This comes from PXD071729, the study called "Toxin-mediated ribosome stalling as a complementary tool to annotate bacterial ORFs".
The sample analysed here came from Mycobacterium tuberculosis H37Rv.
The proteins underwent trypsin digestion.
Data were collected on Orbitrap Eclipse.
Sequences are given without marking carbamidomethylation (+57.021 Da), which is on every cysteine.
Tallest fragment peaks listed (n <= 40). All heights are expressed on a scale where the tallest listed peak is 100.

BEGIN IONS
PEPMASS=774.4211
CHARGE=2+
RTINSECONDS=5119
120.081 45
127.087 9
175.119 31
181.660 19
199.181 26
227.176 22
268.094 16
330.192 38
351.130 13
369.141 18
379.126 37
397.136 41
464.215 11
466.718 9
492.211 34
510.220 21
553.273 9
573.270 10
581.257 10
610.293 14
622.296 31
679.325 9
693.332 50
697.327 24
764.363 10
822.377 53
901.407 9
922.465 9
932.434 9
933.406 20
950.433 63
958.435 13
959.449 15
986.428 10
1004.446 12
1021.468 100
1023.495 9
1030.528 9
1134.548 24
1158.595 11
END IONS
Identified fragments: 922.465 (y8) | 1023.495 (y9) | 227.176 (b2) | 1158.595 (y12-CH4SO) | 199.181 (a2)
Best match: LLVGAATVAVEETM[Oxidation]K
Posterior probability: 60%
Precursor neutral mass: 1546.828 Da